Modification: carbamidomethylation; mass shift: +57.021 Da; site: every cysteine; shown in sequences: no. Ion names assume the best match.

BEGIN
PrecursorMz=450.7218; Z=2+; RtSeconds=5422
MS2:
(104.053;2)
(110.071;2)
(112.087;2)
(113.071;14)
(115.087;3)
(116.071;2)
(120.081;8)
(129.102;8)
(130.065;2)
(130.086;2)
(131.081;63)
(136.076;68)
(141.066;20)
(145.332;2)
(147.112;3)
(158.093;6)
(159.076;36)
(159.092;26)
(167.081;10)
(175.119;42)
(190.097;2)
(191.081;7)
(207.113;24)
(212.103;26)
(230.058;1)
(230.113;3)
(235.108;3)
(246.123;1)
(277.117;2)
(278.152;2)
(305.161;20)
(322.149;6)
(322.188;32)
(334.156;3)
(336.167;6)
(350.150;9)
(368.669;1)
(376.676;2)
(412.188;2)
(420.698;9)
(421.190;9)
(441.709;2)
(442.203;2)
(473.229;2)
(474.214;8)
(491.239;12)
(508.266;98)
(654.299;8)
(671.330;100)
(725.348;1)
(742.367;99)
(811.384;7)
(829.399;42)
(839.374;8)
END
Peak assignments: y1 +R = 175.12, y2 +F = 322.19, y3 +W = 508.27, y4 +Y = 671.33, y4 2+ = 336.17, y5 +A = 742.37, y6 +S = 829.40, b2 +AS = 159.08, b3 +A = 230.11, y1-NH3 = 158.09, y2-NH3 = 305.16, y3-NH3 = 491.24, y4-NH3 = 654.30, y6-H2O = 811.38, b2-H2O = 141.07, b3-H2O = 212.10, a2 = 131.08, prec-NH3 2+ = 442.20, int(AY-CO) = 207.11, int(AY) = 235.11, int(WF) = 334.16, int(YW) = 350.15, int(AYW) = 421.19, imm(R-NH3) = 112.09, imm(F) = 120.08, imm(Y) = 136.08, imm(W) = 159.09
Rank 1: ASAYWFR
Probability: 0.99
Elemental formula: C44H57N11O10; Backbone bonds with an ion: 6 of 6; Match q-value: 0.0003

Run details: The protease here was trypsin. Instrument for these spectra: Q Exactive.